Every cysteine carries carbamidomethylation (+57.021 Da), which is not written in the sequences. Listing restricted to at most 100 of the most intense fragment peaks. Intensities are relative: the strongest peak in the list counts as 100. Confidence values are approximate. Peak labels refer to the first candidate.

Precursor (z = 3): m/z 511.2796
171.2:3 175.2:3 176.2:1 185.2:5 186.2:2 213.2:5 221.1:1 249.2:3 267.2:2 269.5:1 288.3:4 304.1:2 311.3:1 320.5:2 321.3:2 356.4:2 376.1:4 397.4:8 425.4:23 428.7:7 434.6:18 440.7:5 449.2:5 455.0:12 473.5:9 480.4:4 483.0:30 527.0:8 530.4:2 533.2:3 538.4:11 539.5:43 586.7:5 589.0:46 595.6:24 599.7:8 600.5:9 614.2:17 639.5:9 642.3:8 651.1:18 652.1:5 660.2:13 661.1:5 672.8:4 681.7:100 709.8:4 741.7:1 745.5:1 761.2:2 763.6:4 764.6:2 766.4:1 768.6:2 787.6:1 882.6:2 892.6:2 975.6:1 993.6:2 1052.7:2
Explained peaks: nothing assigned
Peptide: not identified

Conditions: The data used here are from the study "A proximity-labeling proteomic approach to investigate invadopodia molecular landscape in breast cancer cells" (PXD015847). This sample is of Homo sapiens origin. Sample conditions: strain: MDA-MB-231; material: cells; extract: avidin pulldown of biotinylated proteins. Proteolytic enzyme: trypsin. The instrument used was LTQ Orbitrap Velos. Fragments were measured at unit resolution, so match them within 0.5 m/z.